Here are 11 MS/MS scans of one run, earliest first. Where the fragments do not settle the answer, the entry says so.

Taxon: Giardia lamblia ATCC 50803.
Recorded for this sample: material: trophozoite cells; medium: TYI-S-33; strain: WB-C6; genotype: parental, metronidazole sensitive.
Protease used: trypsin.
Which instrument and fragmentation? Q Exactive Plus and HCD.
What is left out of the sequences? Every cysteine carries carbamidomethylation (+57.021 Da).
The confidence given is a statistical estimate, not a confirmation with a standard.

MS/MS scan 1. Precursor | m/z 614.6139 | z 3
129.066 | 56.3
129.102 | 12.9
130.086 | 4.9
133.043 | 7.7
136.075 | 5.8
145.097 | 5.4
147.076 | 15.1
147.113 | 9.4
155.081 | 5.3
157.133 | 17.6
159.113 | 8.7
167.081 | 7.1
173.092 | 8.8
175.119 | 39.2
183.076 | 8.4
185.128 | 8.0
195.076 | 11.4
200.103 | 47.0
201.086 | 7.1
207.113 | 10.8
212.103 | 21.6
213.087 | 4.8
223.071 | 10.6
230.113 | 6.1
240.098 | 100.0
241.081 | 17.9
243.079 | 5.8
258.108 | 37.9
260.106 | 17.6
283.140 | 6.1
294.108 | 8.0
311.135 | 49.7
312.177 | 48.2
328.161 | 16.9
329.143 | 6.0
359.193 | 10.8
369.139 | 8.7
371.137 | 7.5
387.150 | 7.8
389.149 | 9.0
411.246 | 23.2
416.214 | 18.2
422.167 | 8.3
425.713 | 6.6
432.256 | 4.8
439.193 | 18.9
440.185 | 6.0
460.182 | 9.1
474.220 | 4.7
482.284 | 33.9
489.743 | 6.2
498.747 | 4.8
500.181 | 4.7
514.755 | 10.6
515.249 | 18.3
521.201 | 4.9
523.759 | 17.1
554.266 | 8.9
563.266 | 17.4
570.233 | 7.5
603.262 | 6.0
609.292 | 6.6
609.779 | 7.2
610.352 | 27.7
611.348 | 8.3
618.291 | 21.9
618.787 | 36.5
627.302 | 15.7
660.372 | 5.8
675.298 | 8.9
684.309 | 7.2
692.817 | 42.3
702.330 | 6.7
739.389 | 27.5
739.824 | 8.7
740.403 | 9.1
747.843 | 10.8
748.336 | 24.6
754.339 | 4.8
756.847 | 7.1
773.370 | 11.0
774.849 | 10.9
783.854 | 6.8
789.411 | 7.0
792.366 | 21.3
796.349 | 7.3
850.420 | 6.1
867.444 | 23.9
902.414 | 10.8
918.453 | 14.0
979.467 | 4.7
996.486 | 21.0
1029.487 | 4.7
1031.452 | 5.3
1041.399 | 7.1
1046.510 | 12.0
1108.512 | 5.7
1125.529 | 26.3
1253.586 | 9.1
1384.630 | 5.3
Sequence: EQAQMQEEQEQAVHR as its M+1 isotope (high, 99%)
Ions assigned:
175.119 y1
312.177 y2
411.246 y3
482.284 y4
739.389 y6
867.444 y7
996.486 y8
498.747 y8++
1125.529 y9
563.266 y9++
1253.586 y10
627.302 y10++
1384.630 y11
692.817 y11++
756.847 y12++
792.366 y13++
258.108 b2
329.143 b3
850.420 y7-NH3
425.713 y7-NH3++
979.467 y8-NH3
489.743 y8-H2O++
1108.512 y9-NH3
554.266 y9-H2O++
618.291 y10-H2O++
618.787 y10-NH3++
684.309 y11-NH3++
747.843 y12-H2O++
748.336 y12-NH3++
783.854 y13-NH3++
240.098 b2-H2O
241.081 b2-NH3
311.135 b3-H2O
439.193 b4-H2O
570.233 b5-H2O
230.113 a2
200.103 internal QA
260.106 internal QM
328.161 internal QAQ
369.139 internal QEE-H2O
371.137 internal MQE-H2O
387.150 internal QEE
389.149 internal MQE

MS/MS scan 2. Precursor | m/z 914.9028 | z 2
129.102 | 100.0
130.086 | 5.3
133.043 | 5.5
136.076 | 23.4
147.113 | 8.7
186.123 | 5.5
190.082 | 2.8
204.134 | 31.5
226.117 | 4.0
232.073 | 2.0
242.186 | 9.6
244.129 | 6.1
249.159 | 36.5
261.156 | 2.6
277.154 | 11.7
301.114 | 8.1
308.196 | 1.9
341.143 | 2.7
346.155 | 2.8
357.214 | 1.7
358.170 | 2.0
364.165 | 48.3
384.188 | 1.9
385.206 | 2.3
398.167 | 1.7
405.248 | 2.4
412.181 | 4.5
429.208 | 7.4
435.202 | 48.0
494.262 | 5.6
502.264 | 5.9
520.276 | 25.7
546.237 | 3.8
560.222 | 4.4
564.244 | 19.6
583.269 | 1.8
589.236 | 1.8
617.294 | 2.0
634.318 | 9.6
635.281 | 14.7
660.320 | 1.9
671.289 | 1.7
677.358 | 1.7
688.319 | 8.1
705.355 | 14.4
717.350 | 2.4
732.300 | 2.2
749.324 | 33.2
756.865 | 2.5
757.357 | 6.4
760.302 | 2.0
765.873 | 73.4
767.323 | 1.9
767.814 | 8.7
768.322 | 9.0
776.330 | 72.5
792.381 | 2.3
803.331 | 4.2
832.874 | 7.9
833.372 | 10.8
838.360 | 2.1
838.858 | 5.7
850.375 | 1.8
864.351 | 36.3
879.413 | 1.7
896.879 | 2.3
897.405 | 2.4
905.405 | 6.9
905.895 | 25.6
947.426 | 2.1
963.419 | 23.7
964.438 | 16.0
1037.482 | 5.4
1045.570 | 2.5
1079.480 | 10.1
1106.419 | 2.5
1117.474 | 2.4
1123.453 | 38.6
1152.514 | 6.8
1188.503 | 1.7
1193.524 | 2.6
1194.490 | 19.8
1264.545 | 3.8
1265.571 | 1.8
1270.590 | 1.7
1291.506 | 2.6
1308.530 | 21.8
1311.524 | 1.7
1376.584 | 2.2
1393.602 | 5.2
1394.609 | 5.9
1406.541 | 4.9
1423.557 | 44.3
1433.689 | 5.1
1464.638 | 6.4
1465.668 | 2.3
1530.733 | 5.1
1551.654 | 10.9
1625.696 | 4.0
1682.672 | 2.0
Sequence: YLKDNACVDNAEACGK as its M+1 isotope (high, 99%)
Ions assigned:
147.113 y1
204.134 y2
364.165 y3
435.202 y4
564.244 y5
635.281 y6
749.324 y7
864.351 y8
963.419 y9
1123.453 y10
1194.490 y11
1308.530 y12
1423.557 y13
1551.654 y14
776.330 y14++
832.874 y15++
277.154 b2
405.248 b3
520.276 b4
634.318 b5
705.355 b6
1079.480 b9
1193.524 b10
1393.602 b12
1464.638 b13
129.102 y1-H2O
130.086 y1-NH3
186.123 y2-H2O
346.155 y3-H2O
546.237 y5-H2O
732.300 y7-NH3
1106.419 y10-NH3
589.236 y11-NH3++
1291.506 y12-NH3
1406.541 y13-NH3
767.323 y14-H2O++
767.814 y14-NH3++
502.264 b4-H2O
617.294 b5-NH3
947.426 b8-NH3
1376.584 b12-NH3
249.159 a2
677.358 a6
905.405 parent-H2O++
905.895 parent-NH3++
232.073 internal AC
242.186 internal LK
244.129 internal KD
301.114 internal DNA
357.214 internal LKD
358.170 internal KDN
429.208 internal KDNA
133.043 immonium C(cam)
136.076 immonium Y
768.322 y14-NH3++ isotope
833.372 y15++ isotope
1394.609 b12 isotope

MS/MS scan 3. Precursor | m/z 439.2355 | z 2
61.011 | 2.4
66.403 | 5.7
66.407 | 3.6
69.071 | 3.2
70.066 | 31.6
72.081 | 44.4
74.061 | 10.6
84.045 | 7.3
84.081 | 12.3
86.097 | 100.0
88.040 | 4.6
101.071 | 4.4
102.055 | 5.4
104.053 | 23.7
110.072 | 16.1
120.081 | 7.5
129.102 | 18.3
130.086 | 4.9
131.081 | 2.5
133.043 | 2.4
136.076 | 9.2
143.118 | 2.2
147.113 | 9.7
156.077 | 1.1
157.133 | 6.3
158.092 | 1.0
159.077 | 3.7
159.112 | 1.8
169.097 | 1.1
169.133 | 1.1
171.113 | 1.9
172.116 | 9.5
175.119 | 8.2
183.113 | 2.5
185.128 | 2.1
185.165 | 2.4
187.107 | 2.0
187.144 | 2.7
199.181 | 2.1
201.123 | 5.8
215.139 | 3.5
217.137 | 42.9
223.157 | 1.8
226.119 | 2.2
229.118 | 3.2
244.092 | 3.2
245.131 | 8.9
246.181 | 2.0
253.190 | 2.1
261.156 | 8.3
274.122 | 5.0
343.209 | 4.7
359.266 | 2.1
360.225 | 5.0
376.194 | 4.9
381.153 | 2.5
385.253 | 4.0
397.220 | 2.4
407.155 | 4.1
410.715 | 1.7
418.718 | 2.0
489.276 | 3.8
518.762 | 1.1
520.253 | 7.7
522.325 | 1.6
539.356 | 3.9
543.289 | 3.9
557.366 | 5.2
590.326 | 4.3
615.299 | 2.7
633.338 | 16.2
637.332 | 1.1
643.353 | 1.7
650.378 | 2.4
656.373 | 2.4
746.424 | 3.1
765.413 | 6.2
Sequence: MIICVNK (fairly high, 95%)
Ions assigned:
147.113 y1
261.156 y2
360.225 y3
520.253 y4
633.338 y5
746.424 y6
245.131 b2
129.102 y1-H2O
130.086 y1-NH3
217.137 a2
274.122 internal IC
72.081 immonium V
84.081 immonium K-NH3
86.097 immonium L/I
104.053 immonium M
133.043 immonium C(cam)

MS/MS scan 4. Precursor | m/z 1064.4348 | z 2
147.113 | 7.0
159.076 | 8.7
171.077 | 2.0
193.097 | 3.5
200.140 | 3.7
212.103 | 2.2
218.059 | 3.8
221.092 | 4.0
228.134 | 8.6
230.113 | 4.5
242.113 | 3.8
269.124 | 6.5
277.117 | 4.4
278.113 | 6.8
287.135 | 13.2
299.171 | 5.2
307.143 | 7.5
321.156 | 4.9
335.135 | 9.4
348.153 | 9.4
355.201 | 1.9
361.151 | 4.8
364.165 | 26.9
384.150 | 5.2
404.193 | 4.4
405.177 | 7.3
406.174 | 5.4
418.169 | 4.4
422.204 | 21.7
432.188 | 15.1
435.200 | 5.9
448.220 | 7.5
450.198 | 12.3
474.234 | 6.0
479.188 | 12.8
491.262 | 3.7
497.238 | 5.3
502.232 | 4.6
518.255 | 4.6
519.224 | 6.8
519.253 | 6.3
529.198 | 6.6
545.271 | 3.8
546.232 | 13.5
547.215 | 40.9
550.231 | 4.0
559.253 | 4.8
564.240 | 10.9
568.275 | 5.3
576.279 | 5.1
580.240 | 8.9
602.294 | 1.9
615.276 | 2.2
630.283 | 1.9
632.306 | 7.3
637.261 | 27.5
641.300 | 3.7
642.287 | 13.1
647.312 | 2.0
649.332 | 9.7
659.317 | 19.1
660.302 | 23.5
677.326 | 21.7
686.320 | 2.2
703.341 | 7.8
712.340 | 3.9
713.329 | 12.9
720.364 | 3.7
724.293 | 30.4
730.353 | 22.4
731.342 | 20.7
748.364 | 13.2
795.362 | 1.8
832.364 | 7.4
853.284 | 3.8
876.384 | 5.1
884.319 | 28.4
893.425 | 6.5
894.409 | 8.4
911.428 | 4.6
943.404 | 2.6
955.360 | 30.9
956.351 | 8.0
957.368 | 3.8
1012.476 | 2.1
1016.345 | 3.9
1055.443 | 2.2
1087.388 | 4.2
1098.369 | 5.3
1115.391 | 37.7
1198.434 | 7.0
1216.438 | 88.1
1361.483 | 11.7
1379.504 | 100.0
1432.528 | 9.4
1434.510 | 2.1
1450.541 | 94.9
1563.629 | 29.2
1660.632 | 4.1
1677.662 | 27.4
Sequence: TGAGYNLAYTCACSGTDGCK as its M+1 isotope (high, 99%)
Ions assigned:
147.113 y1
307.143 y2
364.165 y3
479.188 y4
580.240 y5
637.261 y6
724.293 y7
884.319 y8
955.360 y9
1115.391 y10
1216.438 y11
1379.504 y12
1450.541 y13
1563.629 y14
1677.662 y15
159.076 b2
230.113 b3
287.135 b4
450.198 b5
564.240 b6
677.326 b7
748.364 b8
911.428 b9
1012.476 b10
1098.369 y10-NH3
1198.434 y11-H2O
1361.483 y12-H2O
1432.528 y13-H2O
1660.632 y15-NH3
212.103 b3-H2O
269.124 b4-H2O
432.188 b5-H2O
546.232 b6-H2O
547.215 b6-NH3
659.317 b7-H2O
660.302 b7-NH3
730.353 b8-H2O
731.342 b8-NH3
422.204 a5
649.332 a7
720.364 a8
193.097 internal GY-CO
200.140 internal NL-CO
218.059 internal GC
221.092 internal GY
228.134 internal NL
278.113 internal YN
299.171 internal NLA
335.135 internal GYN
406.174 internal AGYN
448.220 internal GYNL

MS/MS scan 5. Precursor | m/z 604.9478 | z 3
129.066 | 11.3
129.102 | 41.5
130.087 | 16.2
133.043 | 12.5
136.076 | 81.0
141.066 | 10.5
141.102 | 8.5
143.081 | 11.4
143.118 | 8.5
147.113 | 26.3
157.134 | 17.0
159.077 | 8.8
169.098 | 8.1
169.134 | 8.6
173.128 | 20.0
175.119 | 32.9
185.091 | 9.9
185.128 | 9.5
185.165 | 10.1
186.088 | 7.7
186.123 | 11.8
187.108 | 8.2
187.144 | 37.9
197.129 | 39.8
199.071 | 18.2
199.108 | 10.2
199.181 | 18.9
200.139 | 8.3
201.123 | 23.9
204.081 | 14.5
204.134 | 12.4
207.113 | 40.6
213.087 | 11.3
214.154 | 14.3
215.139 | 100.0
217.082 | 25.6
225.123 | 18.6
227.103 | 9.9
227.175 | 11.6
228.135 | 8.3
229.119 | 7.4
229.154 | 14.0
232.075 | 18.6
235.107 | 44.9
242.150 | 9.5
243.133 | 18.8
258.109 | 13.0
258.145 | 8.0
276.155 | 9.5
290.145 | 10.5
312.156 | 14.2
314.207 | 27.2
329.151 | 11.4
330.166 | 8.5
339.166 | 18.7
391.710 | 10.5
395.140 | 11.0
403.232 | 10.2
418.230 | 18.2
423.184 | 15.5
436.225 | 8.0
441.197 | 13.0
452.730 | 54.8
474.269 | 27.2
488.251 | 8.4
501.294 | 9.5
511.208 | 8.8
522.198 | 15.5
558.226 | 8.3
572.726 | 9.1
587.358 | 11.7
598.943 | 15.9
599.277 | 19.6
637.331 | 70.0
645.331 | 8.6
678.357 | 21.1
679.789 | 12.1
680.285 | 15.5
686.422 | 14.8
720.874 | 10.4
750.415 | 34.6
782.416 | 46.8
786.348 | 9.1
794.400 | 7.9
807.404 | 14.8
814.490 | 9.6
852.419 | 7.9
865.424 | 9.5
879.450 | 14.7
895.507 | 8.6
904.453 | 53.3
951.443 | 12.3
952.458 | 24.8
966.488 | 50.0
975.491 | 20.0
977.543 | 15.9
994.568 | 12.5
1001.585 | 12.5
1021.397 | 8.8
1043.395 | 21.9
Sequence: QLNVTLTPDEEDMTGK with a sodium ion in place of a proton (+21.982 Da); the site is not settled (low, 40%)
Ions assigned:
147.113 y1
204.134 y2
436.225 y4
680.285 y6
1043.395 y9
522.198 y9++
572.726 y10++
679.789 y12++
786.348 y14++
242.150 b2
129.102 y1-H2O
130.087 y1-NH3
186.123 y2-H2O
187.108 y2-NH3
225.123 b2-NH3
339.166 b3-NH3
214.154 a2
598.943 parent-H2O+++
599.277 parent-NH3+++

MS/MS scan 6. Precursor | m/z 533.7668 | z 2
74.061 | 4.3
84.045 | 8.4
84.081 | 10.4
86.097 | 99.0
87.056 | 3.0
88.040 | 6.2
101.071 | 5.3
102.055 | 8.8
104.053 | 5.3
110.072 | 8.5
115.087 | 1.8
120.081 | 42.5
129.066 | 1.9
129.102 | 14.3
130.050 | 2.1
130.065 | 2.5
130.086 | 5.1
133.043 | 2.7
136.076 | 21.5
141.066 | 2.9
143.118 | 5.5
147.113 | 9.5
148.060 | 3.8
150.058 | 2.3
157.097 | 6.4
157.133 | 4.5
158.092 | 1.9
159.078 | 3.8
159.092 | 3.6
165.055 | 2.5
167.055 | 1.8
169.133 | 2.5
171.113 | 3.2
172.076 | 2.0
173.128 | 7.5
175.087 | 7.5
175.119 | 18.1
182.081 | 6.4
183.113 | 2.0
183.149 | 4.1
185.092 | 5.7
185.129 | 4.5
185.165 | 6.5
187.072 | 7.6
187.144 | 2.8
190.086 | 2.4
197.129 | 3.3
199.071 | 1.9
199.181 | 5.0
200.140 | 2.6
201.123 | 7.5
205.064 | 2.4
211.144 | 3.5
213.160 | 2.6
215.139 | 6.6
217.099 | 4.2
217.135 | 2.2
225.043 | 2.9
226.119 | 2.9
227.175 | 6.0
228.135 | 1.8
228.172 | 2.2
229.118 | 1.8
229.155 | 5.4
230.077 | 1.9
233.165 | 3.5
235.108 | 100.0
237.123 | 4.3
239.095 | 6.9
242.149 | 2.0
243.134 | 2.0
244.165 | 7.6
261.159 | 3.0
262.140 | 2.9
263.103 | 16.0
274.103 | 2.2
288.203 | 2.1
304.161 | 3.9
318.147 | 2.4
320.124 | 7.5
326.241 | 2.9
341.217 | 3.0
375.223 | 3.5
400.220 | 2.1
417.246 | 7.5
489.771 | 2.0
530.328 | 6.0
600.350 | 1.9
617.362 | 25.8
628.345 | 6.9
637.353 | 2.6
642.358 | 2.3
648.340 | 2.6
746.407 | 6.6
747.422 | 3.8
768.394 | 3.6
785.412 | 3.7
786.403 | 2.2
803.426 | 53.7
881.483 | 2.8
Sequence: DFGESLLER as its M+1 isotope (high, 99%)
Ions assigned:
175.119 y1
304.161 y2
417.246 y3
530.328 y4
617.362 y5
746.407 y6
803.426 y7
263.103 b2
320.124 b3
158.092 y1-NH3
400.220 y3-NH3
785.412 y7-H2O
786.403 y7-NH3
88.040 a1
235.108 a2
173.128 internal SL-CO
183.113 internal SL-H2O
187.072 internal GE
199.181 internal LL-CO
201.123 internal SL
215.139 internal LE-CO
227.175 internal LL
243.134 internal LE
274.103 internal GES
84.045 immonium E-H2O
86.097 immonium L/I
102.055 immonium E
120.081 immonium F

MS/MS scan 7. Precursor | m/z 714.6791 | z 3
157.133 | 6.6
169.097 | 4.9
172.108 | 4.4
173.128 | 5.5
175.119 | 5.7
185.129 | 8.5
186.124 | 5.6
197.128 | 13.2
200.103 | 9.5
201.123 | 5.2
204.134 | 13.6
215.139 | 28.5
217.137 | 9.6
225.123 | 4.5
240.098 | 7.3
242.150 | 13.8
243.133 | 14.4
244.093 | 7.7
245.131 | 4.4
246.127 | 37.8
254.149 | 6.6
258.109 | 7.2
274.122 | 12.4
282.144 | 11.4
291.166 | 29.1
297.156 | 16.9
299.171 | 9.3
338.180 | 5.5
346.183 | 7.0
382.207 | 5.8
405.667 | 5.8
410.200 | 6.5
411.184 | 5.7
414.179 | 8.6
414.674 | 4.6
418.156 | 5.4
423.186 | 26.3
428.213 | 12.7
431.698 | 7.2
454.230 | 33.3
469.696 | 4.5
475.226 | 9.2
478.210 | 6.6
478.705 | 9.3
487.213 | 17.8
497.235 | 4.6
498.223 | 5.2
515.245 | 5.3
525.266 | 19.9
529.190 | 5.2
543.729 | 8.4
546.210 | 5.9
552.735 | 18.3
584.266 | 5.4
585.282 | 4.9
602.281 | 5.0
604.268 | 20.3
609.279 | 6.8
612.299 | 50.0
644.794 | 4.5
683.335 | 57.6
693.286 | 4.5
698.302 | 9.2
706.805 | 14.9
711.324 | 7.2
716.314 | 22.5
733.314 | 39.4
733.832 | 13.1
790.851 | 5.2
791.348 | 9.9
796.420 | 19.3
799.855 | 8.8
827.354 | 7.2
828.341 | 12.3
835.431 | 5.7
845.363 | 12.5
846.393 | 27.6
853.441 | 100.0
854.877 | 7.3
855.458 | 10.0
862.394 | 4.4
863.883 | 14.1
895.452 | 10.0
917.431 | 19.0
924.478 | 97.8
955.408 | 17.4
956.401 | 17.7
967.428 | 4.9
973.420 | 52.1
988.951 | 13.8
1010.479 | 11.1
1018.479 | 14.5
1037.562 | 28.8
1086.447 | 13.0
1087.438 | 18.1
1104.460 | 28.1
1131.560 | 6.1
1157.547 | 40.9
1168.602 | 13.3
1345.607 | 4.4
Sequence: QAVESSNEQMIAGLASAYSGK as its M+1 isotope (high, 99%)
Ions assigned:
204.134 y2
291.166 y3
454.230 y4
525.266 y5
612.299 y6
683.335 y7
796.420 y8
853.441 y9
924.478 y10
1037.562 y11
1168.602 y12
200.103 b2
299.171 b3
428.213 b4
515.245 b5
602.281 b6
716.314 b7
845.363 b8
973.420 b9
1104.460 b10
1345.607 b13
186.124 y2-H2O
835.431 y9-H2O
282.144 b3-NH3
410.200 b4-H2O
411.184 b4-NH3
497.235 b5-H2O
498.223 b5-NH3
584.266 b6-H2O
827.354 b8-H2O
828.341 b8-NH3
955.408 b9-H2O
956.401 b9-NH3
1086.447 b10-H2O
1087.438 b10-NH3
172.108 a2
157.133 internal IA-CO
185.129 internal IA
217.137 internal MI-CO
240.098 internal EQ-H2O
242.150 internal IAG
244.093 internal NE
245.131 internal MI
258.109 internal EQ
418.156 internal ESSN

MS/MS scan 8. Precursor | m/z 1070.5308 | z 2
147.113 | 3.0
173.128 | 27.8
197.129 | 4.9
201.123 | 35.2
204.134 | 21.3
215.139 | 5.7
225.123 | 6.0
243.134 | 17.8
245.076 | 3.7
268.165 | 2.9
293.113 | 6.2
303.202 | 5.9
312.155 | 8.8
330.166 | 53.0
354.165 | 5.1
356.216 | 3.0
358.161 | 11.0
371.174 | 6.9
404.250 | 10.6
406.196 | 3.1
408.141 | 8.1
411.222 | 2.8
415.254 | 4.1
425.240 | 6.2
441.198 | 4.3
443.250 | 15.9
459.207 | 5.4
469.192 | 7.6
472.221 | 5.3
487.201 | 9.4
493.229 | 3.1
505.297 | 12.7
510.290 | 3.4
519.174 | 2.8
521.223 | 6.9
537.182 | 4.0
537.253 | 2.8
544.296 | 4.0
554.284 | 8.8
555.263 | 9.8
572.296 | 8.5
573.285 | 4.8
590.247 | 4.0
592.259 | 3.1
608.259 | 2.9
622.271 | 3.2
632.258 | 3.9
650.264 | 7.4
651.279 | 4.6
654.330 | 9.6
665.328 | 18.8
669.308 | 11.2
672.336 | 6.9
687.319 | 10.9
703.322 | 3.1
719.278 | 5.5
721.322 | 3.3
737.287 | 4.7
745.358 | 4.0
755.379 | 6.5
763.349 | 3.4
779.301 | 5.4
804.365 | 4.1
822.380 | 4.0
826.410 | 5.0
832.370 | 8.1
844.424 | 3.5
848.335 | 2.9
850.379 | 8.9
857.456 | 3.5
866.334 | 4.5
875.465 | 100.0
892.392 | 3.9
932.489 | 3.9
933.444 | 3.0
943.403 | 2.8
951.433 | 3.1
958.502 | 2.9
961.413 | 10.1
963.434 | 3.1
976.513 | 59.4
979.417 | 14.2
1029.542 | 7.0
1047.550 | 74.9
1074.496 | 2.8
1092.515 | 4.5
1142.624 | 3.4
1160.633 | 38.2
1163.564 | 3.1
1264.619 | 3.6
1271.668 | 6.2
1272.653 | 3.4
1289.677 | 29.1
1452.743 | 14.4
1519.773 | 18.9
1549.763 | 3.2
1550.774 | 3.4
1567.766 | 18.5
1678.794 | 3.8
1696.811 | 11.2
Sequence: SLELEDYEIATPLCTTVGK as its M+1 isotope (high, 99%)
Ions assigned:
147.113 y1
204.134 y2
303.202 y3
404.250 y4
505.297 y5
665.328 y6
875.465 y8
976.513 y9
1047.550 y10
1160.633 y11
1289.677 y12
1452.743 y13
1567.766 y14
1696.811 y15
201.123 b2
330.166 b3
443.250 b4
572.296 b5
687.319 b6
850.379 b7
979.417 b8
1092.515 b9
857.456 y8-H2O
958.502 y9-H2O
1029.542 y10-H2O
1142.624 y11-H2O
1271.668 y12-H2O
1272.653 y12-NH3
1549.763 y14-H2O
1678.794 y15-H2O
312.155 b3-H2O
425.240 b4-H2O
554.284 b5-H2O
669.308 b6-H2O
832.370 b7-H2O
961.413 b8-H2O
1074.496 b9-H2O
173.128 a2
415.254 a4
544.296 a5
951.433 a8
215.139 internal LE-CO
225.123 internal LE-H2O
243.134 internal LE
245.076 internal ED
293.113 internal YE
356.216 internal LEL
358.161 internal LED
371.174 internal PLC
406.196 internal YEI
408.141 internal EDY
472.221 internal TPLC
487.201 internal ELED
521.223 internal LEDY
537.182 internal EDYE
672.336 internal PLCTTV
1550.774 y14-H2O isotope

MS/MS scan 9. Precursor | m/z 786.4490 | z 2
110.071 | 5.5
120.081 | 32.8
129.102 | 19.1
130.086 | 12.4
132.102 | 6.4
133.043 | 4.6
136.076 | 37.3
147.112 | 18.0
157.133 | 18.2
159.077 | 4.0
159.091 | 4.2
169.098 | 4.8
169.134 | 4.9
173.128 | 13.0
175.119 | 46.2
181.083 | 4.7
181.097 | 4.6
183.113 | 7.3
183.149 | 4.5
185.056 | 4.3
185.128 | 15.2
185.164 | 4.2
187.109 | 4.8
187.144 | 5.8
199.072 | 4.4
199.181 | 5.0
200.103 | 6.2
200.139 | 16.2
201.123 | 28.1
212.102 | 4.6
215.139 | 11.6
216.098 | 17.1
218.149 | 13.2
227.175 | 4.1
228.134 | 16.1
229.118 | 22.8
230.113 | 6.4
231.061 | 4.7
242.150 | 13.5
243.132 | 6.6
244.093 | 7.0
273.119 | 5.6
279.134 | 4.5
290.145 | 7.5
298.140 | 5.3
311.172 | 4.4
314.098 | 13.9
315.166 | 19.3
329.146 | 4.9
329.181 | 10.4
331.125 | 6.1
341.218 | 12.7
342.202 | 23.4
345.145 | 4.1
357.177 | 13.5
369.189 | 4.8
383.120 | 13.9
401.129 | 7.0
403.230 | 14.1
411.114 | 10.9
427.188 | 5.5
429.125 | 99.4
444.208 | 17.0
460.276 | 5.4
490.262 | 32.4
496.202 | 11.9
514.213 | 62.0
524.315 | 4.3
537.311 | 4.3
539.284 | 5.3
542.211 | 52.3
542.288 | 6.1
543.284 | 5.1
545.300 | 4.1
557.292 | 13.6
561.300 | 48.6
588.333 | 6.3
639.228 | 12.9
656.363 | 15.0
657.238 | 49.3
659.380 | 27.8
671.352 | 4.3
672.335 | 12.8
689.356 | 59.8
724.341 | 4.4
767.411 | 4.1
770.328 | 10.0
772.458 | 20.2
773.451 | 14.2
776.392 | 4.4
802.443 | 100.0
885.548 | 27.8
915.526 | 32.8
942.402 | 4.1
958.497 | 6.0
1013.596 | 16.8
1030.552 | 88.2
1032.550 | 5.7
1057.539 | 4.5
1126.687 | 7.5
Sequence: LSNELQLIAQELAK as its M+2 isotope (high, 99%)
Ions assigned:
147.112 y1
218.149 y2
460.276 y4
588.333 y5
772.458 y7
885.548 y8
1013.596 y9
1126.687 y10
201.123 b2
315.166 b3
444.208 b4
557.292 b5
129.102 y1-H2O
130.086 y1-NH3
200.139 y2-H2O
183.113 b2-H2O
298.140 b3-NH3
539.284 b5-H2O
173.128 a2

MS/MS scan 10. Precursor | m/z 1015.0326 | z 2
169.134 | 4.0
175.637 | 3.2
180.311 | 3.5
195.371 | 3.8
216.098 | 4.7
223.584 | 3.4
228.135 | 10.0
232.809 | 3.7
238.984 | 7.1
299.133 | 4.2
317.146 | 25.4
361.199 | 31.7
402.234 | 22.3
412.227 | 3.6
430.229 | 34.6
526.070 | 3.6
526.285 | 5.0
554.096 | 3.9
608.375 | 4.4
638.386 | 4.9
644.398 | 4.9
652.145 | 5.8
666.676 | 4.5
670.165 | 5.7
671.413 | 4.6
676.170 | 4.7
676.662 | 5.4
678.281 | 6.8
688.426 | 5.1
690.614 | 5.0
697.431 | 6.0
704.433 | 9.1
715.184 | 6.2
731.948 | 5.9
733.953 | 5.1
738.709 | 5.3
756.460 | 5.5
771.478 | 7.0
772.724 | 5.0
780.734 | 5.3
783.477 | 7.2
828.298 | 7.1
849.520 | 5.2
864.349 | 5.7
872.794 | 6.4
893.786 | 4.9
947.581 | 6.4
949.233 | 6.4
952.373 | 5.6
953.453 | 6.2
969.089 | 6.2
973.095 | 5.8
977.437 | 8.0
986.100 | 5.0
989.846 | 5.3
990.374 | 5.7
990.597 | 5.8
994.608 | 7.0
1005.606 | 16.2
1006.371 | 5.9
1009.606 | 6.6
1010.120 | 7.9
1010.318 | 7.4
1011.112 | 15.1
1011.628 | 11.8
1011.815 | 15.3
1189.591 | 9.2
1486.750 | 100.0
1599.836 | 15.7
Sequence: TTNILPTVVLLADDSDWR (fairly high, 90%)
Ions assigned:
361.199 y2
678.281 y5
864.349 y7
977.437 y8
1189.591 y10
1486.750 y13
1599.836 y14
317.146 b3
430.229 b4
299.133 b3-H2O
526.285 b5-NH3
402.234 a4

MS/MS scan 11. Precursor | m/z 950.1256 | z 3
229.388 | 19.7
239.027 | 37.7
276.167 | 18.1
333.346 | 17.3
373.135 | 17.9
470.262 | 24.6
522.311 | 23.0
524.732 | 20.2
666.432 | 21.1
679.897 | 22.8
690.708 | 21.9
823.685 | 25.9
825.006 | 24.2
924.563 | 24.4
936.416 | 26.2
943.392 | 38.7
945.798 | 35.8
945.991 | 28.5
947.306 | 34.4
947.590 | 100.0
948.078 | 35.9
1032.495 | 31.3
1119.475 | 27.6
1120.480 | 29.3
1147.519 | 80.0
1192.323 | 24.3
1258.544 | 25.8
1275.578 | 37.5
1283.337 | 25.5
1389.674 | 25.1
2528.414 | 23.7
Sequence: LAEEYNDNVALQVLQDYEEYTSLK as its M+1 isotope (low, 60%)
Ions assigned:
1032.495 y8
1147.519 y9
1275.578 y10
1119.475 b10
1258.544 y10-NH3
1120.480 b10 isotope